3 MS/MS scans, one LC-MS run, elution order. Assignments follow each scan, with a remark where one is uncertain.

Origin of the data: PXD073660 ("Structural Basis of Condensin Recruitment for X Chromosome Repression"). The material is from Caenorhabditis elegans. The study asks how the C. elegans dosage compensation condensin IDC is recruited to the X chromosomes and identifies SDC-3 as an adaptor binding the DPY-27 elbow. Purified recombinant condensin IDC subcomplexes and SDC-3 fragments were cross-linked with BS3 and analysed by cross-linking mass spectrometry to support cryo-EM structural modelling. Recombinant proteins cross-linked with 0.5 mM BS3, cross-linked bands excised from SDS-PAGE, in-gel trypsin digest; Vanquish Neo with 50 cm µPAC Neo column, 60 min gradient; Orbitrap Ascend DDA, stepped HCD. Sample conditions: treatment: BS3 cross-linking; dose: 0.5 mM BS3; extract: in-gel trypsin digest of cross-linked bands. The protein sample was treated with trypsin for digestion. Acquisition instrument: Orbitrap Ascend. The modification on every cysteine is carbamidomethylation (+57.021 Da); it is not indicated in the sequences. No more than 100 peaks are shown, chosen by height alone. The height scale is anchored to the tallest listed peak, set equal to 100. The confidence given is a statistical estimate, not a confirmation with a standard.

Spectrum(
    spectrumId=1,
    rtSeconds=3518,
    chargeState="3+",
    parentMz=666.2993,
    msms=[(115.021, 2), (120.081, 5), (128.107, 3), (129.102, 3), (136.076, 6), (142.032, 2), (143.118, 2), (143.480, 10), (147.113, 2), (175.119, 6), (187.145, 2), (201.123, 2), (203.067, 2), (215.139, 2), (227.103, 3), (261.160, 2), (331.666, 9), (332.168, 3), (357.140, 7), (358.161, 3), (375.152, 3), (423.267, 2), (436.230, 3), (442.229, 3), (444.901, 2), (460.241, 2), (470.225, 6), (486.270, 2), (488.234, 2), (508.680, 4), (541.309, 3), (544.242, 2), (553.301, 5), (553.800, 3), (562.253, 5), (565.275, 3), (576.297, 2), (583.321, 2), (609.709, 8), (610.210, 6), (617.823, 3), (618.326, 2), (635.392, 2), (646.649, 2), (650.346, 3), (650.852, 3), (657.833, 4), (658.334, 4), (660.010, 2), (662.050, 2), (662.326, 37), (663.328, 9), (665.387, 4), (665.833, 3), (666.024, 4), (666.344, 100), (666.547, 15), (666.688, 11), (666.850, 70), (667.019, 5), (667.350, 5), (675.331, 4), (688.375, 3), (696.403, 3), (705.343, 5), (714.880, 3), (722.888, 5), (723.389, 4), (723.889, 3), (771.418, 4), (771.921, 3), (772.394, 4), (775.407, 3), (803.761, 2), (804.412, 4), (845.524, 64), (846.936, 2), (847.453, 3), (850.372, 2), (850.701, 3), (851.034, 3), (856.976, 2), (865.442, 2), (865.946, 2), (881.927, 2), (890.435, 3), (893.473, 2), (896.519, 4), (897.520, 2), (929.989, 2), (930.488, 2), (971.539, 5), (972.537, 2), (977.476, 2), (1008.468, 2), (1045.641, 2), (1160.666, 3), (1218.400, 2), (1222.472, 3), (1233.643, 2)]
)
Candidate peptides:
* (ac)-LSDFGLDDDSDLPEFNR - 85%
* another sequence or form - 15%
Calculated mass: 1995.8698 Da | Share of listed intensity explained: 17% | Source protein: Chromosome condensation protein dpy-27 (dpy-27, P48996)
Fragment ions: 120.08 [immonium F], 128.11 [a1], 175.12 [y1], 215.14 [a2], 331.67 [y5++], 332.17 [y5++ M+1], 358.16 [b3], 436.23 [y3], 544.24 [b5-H2O], 562.25 [b5], 565.28 [y4], 662.33 [y5], 663.33 [y5 M+1], 675.33 [b6], 775.41 [y6], 890.44 [y7], 977.48 [y8], 1222.47 [b11]

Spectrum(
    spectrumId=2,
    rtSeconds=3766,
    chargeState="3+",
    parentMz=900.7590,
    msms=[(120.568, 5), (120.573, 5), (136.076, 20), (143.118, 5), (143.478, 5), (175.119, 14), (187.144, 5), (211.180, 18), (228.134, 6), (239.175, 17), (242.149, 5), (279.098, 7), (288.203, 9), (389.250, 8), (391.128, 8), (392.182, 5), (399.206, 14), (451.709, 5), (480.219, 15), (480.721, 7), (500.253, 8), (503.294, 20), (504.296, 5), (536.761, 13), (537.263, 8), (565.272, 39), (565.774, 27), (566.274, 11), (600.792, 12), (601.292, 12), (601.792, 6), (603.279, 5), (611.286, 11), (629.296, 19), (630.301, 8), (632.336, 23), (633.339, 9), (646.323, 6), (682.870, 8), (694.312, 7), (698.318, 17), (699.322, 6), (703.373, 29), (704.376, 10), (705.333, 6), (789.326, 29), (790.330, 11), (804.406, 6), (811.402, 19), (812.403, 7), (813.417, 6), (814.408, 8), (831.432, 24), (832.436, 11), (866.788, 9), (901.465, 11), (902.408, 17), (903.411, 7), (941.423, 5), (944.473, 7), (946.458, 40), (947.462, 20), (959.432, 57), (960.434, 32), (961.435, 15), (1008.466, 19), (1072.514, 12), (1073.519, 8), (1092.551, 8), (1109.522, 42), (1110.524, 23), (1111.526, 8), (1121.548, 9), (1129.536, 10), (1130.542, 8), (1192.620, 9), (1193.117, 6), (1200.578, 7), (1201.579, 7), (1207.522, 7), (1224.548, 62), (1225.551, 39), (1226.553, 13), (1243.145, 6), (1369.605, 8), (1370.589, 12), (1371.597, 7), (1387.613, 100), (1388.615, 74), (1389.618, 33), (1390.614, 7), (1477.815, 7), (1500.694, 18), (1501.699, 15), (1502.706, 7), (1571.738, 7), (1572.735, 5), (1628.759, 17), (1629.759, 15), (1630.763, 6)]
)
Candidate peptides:
* (+26)-VLCTECIGIGAIYDYDQAENTLR - 75%
* another sequence or form - 25%
Fragment ions: 136.08 [immonium Y], 175.12 [y1], 211.18 [a2], 228.13 [int GIG], 239.18 [b2], 242.15 [int IGA], 279.10 [int YD], 288.20 [y2], 389.25 [y3], 391.13 [int CTE], 392.18 [int IYD], 399.21 [b3], 500.25 [b4], 503.29 [y4], 504.30 [y4 M+1], 611.29 [b5-H2O], 629.30 [b5], 630.30 [b5 M+1], 632.34 [y5], 633.34 [y5 M+1], 694.31 [y11++], 703.37 [y6], 704.38 [y6 M+1], 789.33 [b6], 790.33 [b6 M+1], 813.42 [y7-H2O], 814.41 [y7-NH3], 831.43 [y7], 832.44 [y7 M+1], 902.41 [b7], 903.41 [b7 M+1], 941.42 [b8-H2O], 946.46 [y8], 947.46 [y8 M+1], 959.43 [b8], 960.43 [b8 M+1], 961.44 [b8 M+2], 1072.51 [b9], 1073.52 [b9 M+1], 1109.52 [y9], 1110.52 [y9 M+1], 1111.53 [y9 M+2], 1129.54 [b10], 1130.54 [b10 M+1], 1200.58 [b11], 1201.58 [b11 M+1], 1207.52 [y10-NH3], 1224.55 [y10], 1225.55 [y10 M+1], 1226.55 [y10 M+2], 1369.61 [y11-H2O], 1370.59 [y11-NH3], 1371.60 [y11-NH3 M+1], 1387.61 [y11], 1388.62 [y11 M+1], 1389.62 [y11 M+2], 1390.61 [y11 M+3], 1500.69 [y12], 1501.70 [y12 M+1], 1502.71 [y12 M+2], 1571.74 [y13], 1572.74 [y13 M+1], 1628.76 [y14], 1629.76 [y14 M+1], 1630.76 [y14 M+2]

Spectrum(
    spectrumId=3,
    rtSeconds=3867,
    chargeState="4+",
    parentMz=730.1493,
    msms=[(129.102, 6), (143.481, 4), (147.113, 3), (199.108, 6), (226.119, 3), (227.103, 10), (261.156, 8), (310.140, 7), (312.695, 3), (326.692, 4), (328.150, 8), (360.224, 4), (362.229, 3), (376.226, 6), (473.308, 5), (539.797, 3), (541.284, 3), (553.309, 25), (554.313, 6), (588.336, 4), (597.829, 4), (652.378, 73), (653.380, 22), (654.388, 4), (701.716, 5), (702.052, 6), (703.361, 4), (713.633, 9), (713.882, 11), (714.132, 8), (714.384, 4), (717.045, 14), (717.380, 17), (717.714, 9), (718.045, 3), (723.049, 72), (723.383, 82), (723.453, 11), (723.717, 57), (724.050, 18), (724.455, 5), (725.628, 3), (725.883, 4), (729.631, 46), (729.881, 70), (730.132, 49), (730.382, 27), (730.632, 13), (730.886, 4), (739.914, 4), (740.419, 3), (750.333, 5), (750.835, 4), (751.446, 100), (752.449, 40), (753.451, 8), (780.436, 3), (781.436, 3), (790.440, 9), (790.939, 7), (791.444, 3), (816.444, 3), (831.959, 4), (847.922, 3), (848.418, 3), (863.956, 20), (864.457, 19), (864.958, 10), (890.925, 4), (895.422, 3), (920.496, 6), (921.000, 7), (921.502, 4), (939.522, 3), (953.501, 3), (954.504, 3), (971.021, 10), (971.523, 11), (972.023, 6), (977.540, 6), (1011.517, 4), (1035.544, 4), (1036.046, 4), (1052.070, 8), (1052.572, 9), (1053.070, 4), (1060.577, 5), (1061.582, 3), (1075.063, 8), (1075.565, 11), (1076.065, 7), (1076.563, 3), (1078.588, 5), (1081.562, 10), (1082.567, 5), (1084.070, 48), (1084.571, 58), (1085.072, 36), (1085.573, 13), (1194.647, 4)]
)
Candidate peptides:
* IRPADVVPETIM(ox)TK(fo)IGAHIDDIVNKK - 30%
* another sequence or form - 70%
Fragment ions: 129.10 [y1-H2O], 147.11 [y1], 199.11 [int PE-CO], 227.10 [int PE], 310.14 [int PET-H2O], 326.69 [b6++], 328.15 [int PET], 376.23 [b7++], 539.80 [b10++], 553.31 [b5], 554.31 [b5 M+1], 652.38 [b6], 653.38 [b6 M+1], 654.39 [b6 M+2], 723.05 [y19+++], 723.38 [y19+++ M+1], 723.45 [a7], 723.72 [y19+++ M+2], 724.05 [y19+++ M+3], 724.46 [a7 M+1], 725.88 [p-NH3++++], 739.91 [y13++], 740.42 [y13++ M+1], 751.45 [b7], 752.45 [b7 M+1], 753.45 [b7 M+2], 790.44 [y14++], 790.94 [y14++ M+1], 791.44 [y14++ M+2], 831.96 [y15-CH4SO++], 863.96 [y15++], 864.46 [y15++ M+1], 864.96 [y15++ M+2], 920.50 [y16++], 921.00 [y16++ M+1], 921.50 [y16++ M+2], 971.02 [y17++], 971.52 [y17++ M+1], 972.02 [y17++ M+2], 977.54 [b9], 1035.54 [y18++], 1036.05 [y18++ M+1], 1052.07 [y19-CH4SO++], 1052.57 [y19-CH4SO++ M+1], 1053.07 [y19-CH4SO++ M+2], 1060.58 [b10-H2O], 1061.58 [b10-H2O M+1], 1075.06 [y19-H2O++], 1075.57 [y19-NH3++], 1076.07 [y19-NH3++ M+1], 1076.56 [y19-NH3++ M+2], 1078.59 [b10], 1084.07 [y19++], 1084.57 [y19++ M+1], 1085.07 [y19++ M+2], 1085.57 [y19++ M+3]